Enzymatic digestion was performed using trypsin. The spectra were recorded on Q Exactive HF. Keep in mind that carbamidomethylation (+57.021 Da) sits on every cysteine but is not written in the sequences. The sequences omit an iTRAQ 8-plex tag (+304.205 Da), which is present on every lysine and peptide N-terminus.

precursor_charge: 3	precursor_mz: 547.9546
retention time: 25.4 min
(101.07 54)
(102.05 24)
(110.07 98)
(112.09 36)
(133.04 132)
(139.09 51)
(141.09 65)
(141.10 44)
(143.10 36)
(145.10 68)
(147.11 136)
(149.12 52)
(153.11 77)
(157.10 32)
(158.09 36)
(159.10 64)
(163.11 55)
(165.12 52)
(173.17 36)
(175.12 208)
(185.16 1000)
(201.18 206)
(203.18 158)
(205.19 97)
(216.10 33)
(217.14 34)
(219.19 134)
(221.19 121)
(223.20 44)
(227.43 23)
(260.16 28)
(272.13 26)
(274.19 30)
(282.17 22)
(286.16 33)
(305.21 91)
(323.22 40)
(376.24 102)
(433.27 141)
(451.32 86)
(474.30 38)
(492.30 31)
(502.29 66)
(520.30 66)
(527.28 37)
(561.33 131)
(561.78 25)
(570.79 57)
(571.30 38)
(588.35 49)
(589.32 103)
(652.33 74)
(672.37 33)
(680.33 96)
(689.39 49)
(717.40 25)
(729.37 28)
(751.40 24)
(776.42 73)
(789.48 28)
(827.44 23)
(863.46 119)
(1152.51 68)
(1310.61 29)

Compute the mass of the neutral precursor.
Subtract 1.00728 from the m/z and multiply the result by 3: 1640.842 Da.

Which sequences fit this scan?
AGSCVSSQSTVVR, probability 0.99

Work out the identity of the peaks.
- immonium Q, 101.07
- immonium R-NH3, 112.09
- immonium C(cam), 133.04
- y1-NH3, 158.09
- y1, 175.12
- y2, 274.19
- b1, 376.24
- b2, 433.27
- y4, 474.30
- a3, 492.30
- b3-H2O, 502.29
- b3, 520.30
- y5, 561.33
- y10++, 561.78
- a4, 652.33
- y6-NH3, 672.37
- b4, 680.33
- y6, 689.39
- y7, 776.42
- y8, 863.46